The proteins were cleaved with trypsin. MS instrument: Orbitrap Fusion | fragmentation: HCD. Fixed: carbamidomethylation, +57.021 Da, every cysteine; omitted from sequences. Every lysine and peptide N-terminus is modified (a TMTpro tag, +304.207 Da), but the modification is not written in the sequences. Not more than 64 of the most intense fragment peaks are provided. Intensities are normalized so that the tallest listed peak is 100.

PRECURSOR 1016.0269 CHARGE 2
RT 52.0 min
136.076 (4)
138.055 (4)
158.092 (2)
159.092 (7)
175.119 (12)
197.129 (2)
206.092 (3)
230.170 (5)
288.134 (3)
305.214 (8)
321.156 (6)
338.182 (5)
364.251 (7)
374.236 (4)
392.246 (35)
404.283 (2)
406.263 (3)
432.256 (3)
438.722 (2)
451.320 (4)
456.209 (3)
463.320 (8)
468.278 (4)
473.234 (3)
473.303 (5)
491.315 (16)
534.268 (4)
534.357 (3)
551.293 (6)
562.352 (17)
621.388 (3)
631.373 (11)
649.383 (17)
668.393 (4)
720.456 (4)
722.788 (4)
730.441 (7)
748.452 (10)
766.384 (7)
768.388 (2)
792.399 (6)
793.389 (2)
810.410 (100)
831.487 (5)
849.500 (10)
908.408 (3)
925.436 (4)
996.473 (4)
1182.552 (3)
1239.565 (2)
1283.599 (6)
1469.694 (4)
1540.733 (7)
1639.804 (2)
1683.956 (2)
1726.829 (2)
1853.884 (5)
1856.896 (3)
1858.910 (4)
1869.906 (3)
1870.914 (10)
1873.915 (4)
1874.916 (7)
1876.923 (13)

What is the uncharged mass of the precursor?
The value is 2030.039 Da, the product of (m/z − 1.00728) and 2.

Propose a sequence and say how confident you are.
SVASVTWADGTTNVYR (prob. 99%)

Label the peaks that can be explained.
- imm. Y, 136.08
- y1-NH3, 158.09
- imm. W, 159.09
- y1, 175.12
- internal-TW, 288.13
- whole tag, 305.21
- y2-NH3, 321.16
- y2, 338.18
- a1, 364.25
- b1, 392.25
- a2, 463.32
- b2-H2O, 473.30
- b2, 491.32
- y4-NH3, 534.27
- a3, 534.36
- y4, 551.29
- b3, 562.35
- a4, 621.39
- b4-H2O, 631.37
- b4, 649.38
- a5, 720.46
- b5-H2O, 730.44
- b5, 748.45
- y7-H2O, 792.40
- y7-NH3, 793.39
- y7, 810.41
- b6-H2O, 831.49
- b6, 849.50
- y8-NH3, 908.41
- y8, 925.44
- y9, 996.47
- y10, 1182.55
- y11, 1283.60
- y13, 1469.69
- y14, 1540.73
- y15, 1639.80

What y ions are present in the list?
y1, y2, y4, y7, y8, y9, y10, y11, y13, y14 and y15.

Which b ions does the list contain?
b1, b2, b3, b4, b5 and b6.